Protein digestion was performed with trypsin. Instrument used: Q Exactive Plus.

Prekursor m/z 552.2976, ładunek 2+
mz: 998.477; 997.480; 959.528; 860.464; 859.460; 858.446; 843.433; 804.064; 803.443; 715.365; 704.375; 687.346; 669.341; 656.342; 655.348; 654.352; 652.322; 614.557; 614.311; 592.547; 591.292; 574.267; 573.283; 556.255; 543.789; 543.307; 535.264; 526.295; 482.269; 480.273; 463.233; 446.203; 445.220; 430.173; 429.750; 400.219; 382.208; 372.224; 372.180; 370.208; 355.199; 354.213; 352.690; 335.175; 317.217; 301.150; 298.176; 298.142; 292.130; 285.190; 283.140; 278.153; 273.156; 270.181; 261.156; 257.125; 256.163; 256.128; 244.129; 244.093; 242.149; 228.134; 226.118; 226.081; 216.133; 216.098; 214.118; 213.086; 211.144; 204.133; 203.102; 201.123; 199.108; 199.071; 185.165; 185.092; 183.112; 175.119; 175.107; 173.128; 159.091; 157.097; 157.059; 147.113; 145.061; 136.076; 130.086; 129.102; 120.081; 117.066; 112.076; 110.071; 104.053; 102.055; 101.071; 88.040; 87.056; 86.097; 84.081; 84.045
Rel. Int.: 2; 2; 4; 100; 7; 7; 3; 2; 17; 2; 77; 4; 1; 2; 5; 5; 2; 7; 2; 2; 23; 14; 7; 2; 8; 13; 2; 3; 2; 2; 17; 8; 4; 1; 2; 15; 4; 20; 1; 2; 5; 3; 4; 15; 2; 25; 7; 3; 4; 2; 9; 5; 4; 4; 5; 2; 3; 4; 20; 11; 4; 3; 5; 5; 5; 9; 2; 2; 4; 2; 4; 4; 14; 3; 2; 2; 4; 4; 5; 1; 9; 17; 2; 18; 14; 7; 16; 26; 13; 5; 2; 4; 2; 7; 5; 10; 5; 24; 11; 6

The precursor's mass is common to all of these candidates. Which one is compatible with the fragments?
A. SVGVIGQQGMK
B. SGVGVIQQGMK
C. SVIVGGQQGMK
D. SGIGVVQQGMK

B; SGVGVIQQGMK. Totals of matched b and y ions: 7 for A, 15 for B, 5 for C and 8 for D.

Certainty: confident
Fragment ions:
ion	m/z
y1	147.113
y2	278.153
y3	335.175
y4	463.233
y5	591.292
y6	704.375
y6^2+	352.690
y7	803.443
y8	860.464
y9	959.528
y9^2+	480.273
b2	145.061
b3	244.129
b4	301.150
b5	400.219
y1-H2O	129.102
y1-NH3	130.086
y4-H2O	445.220
y4-NH3	446.203
y5-NH3	574.267
y6-NH3	687.346
y8-NH3	843.433
b3-H2O	226.118
b4-H2O	283.140
b5-H2O	382.208
a2	117.066
a3	216.133
a4	273.156
a5	372.224
int. GV	157.097
int. GVG	214.118
int. IQ	242.149
int. VGV	256.163
int. QQ	257.125
int. GVI	270.181
int. IQQ	370.208
imm(Q-NH3)	84.045
imm(K-NH3)	84.081
imm(L/I)	86.097
imm(Q)	101.071
imm(M)	104.053